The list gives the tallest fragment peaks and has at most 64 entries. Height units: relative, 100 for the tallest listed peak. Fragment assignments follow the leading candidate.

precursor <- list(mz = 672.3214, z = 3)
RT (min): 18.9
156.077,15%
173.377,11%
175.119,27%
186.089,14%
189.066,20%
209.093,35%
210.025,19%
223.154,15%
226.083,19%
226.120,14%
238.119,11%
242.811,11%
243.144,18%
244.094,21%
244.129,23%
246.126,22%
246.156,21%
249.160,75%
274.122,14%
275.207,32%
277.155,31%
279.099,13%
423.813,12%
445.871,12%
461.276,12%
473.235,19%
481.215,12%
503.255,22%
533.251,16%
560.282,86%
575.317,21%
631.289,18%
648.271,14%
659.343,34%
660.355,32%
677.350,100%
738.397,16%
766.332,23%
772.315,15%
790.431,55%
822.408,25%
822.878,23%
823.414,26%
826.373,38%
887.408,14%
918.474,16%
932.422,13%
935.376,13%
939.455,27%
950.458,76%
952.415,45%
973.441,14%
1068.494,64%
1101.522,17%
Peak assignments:
  275.207 y(2) +KK
  461.276 y(4) +AD
  677.350 y(6) +SE
  790.431 y(7) +I
  950.458 y(8) +C(+57.02)
  243.144 b(2) +NK
  473.235 b(4) +ET
  952.415 b(8)
  533.251 b(9)^2 +L
  659.343 y(6)-18
  226.120 b(2)-17
  935.376 b(8)-17
Best candidate: NKETYDSNLC(+57.02)ISEADKK
How sure: 99%
Modified residues: carbamidomethylation on C10
Elemental formula: C83H135N23O33S
Mass error: +5.5 ppm
Bonds covered: 8 of 16
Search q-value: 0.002
Observed mass: 2013.942 Da
Stretches of unproven order: N1-K2, E3-T4, Y5-N8, S12-E13, A14-D15

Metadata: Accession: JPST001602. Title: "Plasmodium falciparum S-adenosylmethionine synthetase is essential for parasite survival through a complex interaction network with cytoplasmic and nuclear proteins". The sample: organism: Plasmodium falciparum; strain: NF54; extract: streptavidin pull-down of biotinylated proteins; method: nanoLC-MS/MS Orbitrap Exploris 480 DDA positive mode. Digestion of the proteins employed trypsin. The fragments were produced by HCD.